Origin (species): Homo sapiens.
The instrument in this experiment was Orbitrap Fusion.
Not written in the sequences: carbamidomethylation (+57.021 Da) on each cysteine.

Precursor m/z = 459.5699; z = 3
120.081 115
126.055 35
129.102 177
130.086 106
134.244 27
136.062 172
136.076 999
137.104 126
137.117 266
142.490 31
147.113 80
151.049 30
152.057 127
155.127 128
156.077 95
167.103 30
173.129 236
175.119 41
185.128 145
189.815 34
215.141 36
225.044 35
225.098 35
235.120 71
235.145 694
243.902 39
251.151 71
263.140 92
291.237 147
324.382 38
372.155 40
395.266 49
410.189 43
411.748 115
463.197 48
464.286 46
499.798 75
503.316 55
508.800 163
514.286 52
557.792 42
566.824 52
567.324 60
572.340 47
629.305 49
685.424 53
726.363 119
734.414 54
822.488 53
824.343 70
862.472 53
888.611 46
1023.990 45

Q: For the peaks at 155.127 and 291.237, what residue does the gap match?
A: The gap comes to 136.110. The residue that fits is lysine (K) with a heavy SILAC label, residue mass 136.109.

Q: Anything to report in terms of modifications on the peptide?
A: Yes, the peptide has phosphorylation on S7, a heavy SILAC label on K10 and a heavy SILAC label on K11.

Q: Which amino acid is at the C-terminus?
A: K, lysine.

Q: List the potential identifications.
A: YVPPHLS[Phospho]PDK[Label:13C(6)15N(2)]K[Label:13C(6)15N(2)]
Confidence: confident, 99%

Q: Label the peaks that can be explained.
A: 136.08 [immonium Y], 235.15 [a2], 137.12 [y1-H2O], 508.80 [y9-H3PO4 2+], 291.24 [y2], 155.13 [y1], 411.75 [y7-H3PO4 2+], 263.14 [b2], 251.15 [internal HL], 235.12 [internal PH], 503.32 [y4], 685.42 [y6-H3PO4], 822.49 [y7-H3PO4], 572.34 [y5-H3PO4], 557.79 [y9 2+]

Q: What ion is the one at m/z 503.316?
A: mz=503.316; ion=y4; description=the last 4 residues (PDKK), charge 1+